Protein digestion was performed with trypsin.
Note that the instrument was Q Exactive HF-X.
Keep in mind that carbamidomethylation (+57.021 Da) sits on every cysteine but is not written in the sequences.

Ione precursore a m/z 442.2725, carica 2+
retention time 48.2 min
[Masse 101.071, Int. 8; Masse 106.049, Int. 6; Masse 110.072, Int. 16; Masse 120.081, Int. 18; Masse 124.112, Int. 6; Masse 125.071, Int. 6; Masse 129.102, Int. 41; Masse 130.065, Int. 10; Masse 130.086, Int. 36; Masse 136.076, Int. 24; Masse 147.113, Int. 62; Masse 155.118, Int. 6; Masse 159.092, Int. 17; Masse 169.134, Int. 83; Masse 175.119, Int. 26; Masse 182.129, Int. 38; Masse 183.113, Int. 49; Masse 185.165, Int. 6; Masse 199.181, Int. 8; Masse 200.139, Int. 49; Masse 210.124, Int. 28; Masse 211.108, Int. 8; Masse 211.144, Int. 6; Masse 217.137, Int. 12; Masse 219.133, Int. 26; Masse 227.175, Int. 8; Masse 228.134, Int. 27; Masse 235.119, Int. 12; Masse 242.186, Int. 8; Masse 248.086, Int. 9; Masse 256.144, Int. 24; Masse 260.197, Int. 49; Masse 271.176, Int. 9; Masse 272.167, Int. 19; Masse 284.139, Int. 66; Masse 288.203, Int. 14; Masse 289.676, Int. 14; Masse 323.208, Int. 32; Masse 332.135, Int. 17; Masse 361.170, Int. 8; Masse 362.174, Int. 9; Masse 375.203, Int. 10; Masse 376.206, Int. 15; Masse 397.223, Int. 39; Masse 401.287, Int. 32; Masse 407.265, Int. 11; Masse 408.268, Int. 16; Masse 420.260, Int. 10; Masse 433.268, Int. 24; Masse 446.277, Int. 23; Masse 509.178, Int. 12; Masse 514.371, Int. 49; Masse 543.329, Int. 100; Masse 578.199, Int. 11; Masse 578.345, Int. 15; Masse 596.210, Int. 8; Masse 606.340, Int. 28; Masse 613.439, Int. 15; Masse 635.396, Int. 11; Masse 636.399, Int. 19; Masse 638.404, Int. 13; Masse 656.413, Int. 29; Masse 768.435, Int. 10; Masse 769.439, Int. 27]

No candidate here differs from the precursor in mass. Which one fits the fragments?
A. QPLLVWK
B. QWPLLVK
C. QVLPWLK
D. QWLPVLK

C
Series b and y, matched ions: 1 for A, 1 for B, 7 for C and 2 for D.

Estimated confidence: firm, 99%
Assigned peaks: a1+ (101.071), y1-H2O+ (129.102), y1-NH3+ (130.086), y1+ (147.113), immonium W (159.092), a2+ (200.139), b2-H2O+ (210.124), b2-NH3+ (211.108), b2+ (228.134), y2-H2O+ (242.186), y2+ (260.197), y4++ (272.167), b3-H2O+ (323.208), LPW internal (397.223), b4-H2O+ (420.260), precursor-H2O++ (433.268), y3+ (446.277), y4+ (543.329), b5-H2O+ (606.340), y5+ (656.413)